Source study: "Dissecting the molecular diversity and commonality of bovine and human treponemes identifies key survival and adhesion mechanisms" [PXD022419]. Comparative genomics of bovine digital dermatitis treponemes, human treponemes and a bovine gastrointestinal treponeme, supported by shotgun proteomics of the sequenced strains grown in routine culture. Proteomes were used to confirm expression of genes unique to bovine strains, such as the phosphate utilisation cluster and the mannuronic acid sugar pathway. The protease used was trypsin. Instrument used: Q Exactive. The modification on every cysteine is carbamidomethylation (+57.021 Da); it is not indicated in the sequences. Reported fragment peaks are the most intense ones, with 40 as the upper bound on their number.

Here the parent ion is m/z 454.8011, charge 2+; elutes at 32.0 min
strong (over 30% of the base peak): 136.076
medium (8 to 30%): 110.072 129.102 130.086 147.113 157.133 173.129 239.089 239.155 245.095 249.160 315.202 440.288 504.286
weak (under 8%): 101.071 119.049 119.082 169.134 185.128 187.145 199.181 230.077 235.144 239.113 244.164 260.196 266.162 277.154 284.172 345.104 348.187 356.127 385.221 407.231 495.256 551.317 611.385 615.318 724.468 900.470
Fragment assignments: 147.113 [y1], 284.172 [y2], 385.221 [y3], 611.385 [y5], 724.468 [y6], 185.128 [b2], 129.102 [y1-H2O], 130.086 [y1-NH3], 266.162 [y2-H2O], 157.133 [a2], 110.072 [H immonium]
Plausible peptides:
1. AIILITHK (near certain)
PTMs: none
Intensity explained: 22%
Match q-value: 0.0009
Protein match: ABC transporter ATP-binding protein (TPE_1412, S5ZMT3)
Position in protein: 184-191
Observed mass: 907.588 Da